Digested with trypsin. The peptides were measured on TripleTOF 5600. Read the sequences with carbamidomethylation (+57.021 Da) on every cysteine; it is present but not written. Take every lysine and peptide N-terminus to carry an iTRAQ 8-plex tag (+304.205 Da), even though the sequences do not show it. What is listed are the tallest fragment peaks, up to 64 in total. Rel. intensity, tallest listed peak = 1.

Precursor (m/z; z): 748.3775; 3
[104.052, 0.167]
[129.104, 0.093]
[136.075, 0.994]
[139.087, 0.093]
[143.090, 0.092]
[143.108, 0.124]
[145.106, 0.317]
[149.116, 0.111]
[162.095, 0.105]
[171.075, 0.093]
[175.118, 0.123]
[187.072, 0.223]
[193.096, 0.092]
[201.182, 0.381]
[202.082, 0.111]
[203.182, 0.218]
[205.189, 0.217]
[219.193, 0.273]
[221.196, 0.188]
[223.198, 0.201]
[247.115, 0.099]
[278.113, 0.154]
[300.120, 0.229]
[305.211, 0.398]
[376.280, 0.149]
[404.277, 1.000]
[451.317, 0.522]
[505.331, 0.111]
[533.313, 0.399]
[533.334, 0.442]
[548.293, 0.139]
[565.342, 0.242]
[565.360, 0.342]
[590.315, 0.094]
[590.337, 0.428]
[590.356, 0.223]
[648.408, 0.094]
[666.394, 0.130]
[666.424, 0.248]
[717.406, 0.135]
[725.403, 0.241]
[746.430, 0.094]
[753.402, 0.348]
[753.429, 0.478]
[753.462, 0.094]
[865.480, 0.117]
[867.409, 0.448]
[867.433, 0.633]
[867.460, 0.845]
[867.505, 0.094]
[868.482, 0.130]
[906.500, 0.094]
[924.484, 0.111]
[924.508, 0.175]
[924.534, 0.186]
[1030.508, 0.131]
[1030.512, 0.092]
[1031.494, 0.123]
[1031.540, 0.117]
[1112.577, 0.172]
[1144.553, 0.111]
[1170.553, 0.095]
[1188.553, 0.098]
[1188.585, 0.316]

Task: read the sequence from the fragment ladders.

The precursor ion at m/z 748.3775 carries charge 3+, so its neutral mass is 2242.111 Da.

y ions in order from the C-terminus, measured from water plus a proton (19.018):
y1 451.317: +432.299 = K(+304.21)
y2 565.360: +114.043 = N
y4 753.429: +188.069 = maybe G + M, or S + T; order not shown
y6 924.508: +171.079 = maybe G + N; order not shown
y8 1112.577: +188.069 = maybe G + M, or S + T; order not shown
Gap from the last y ion to MH+: 1130.54 = an unread stretch

b ladder from the N-terminus, baseline proton = 1.007:
b1 404.277: +403.270 = V with the terminal +304.21
b2 533.334: +129.057 = E
b3 590.337: +57.003 = G
b4 753.402: +163.065 = Y
b5 867.460: +114.058 = N
b6 1030.512: +163.052 = Y
b8 1188.585: +158.073 = maybe A + S, or G + T; order not shown

Given the precursor mass, the b ion at 1030.512 and the y ion at 1112.577 break bonds that are 101.04 apart: T
Given the precursor mass, the b ion at 1188.585 and the y ion at 1112.577 break bonds that are 57.04 apart: G
Given the precursor mass, the b ion at 1188.585 and the y ion at 924.508 break bonds that are 131.03 apart: M

Sequence with mass gaps: VEGYNYTGM(171.079 Da)(188.069 Da)NK.

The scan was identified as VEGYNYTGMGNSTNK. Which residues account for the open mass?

Gap 171.079 -> GN (171.064)
Gap 188.069 -> ST (188.080)
Its calculated mass is 2242.115 Da, and the precursor gives 2242.111.

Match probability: 99%
Peak labels: 104.052: M immonium | 136.075: Y immonium | 187.072: internal EG | 202.082: internal NS | 278.113: internal YN | 305.211: cleaved tag | 376.280: a1 | 404.277: b1 | 451.317: y1 | 505.331: a2 | 533.334: b2 | 565.360: y2 | 590.337: b3 | 648.408: y3-H2O | 753.402: b4 | 753.429: y4 | 867.460: b5 | 906.500: y6-H2O | 924.508: y6 | 1030.512: b6 | 1112.577: y8 | 1170.553: b8-H2O | 1188.585: b8